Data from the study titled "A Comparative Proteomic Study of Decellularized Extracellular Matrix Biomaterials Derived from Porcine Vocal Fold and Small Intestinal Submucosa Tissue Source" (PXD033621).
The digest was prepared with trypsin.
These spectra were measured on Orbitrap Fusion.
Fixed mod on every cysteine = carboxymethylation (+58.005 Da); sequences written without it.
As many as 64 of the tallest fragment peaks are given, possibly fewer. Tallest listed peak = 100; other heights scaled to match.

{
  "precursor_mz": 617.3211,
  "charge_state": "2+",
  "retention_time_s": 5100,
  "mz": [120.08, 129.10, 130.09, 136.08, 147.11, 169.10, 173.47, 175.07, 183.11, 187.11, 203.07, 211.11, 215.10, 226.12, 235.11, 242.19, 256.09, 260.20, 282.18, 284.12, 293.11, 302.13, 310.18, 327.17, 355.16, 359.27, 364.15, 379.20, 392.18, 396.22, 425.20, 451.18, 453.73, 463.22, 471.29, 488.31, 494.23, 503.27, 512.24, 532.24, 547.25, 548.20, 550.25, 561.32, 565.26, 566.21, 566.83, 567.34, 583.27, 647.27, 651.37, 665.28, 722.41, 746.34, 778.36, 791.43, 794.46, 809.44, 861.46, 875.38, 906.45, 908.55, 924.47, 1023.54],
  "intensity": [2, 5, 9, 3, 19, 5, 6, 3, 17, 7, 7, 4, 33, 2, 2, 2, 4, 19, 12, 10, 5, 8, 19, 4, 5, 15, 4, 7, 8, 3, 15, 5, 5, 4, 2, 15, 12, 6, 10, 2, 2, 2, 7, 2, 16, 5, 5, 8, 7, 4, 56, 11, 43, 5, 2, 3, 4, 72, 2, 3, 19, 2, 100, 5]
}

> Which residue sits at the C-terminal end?
Lysine (K).

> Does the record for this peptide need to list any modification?
Affirmative: cyclisation to pyroglutamate on the N-terminus.

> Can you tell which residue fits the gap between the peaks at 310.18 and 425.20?
A difference of 115.02 is observed; it matches aspartate (D), residue mass 115.03.

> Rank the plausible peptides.
[Gln->pyro-Glu]-QVVDSAYEVIK (confidence 0.99)

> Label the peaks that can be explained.
mz,ion
924.47,y8
809.44,y7
651.37,y5
722.41,y6
215.10,int. VD
260.20,y2
906.45,y8-H2O
310.18,b3
147.11,y1
183.11,a2
565.26,b6-H2O
425.20,b4
359.27,y3
488.31,y4
282.18,a3
494.23,b5-H2O
512.24,b5
284.12,int. VDS-H2O
130.09,y1-NH3
302.13,int. VDS
392.18,int. YEV
203.07,int. DS
187.11,int. VD-CO
583.27,b6
503.27,y9-H2O++
129.10,y1-H2O
1023.54,y9
293.11,int. YE
746.34,b7
451.18,int. SAYE
453.73,y8-H2O++
463.22,int. AYEV
211.11,b2
364.15,int. AYE
875.38,b8
791.43,y7-H2O
136.08,immonium Y
175.07,int. DS-CO
396.22,y7-H2O++
235.11,int. AY
242.19,y2-H2O

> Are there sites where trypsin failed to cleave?
No, none.